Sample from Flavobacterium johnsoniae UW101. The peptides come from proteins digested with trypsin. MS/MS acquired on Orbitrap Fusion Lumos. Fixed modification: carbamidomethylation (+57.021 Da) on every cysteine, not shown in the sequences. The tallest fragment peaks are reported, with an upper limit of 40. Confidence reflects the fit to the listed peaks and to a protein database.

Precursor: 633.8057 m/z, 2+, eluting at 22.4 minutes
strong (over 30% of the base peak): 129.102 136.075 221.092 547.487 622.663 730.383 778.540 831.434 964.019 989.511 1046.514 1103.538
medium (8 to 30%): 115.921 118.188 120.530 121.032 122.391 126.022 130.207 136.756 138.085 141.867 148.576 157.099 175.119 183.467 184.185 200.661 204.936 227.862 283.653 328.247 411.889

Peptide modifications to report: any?
None to report.

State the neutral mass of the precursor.
1265.597 Da, found by subtracting 1.00728 from the m/z and multiplying the difference by 2.

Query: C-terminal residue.
The residue is arginine (R).

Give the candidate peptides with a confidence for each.
* YGGGTTGQAEAVR (prob. 99%)

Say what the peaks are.
730.383 -> y7+, 136.075 -> imm(Y), 831.434 -> y8+, 221.092 -> b2+, 1046.514 -> y11+, 1103.538 -> y12+, 989.511 -> y10+, 175.119 -> y1+

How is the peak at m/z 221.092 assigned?
The identity of the m/z 221.092 peak is b2+: the first 2 residues (YG), charge 1+.

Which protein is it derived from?
Small ribosomal subunit protein uS9 (rpsI, A5FJH0), residues 66 to 78.

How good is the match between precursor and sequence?
Error in ppm: -2.5 (calculated m/z 633.8073).

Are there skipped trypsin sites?
There are none.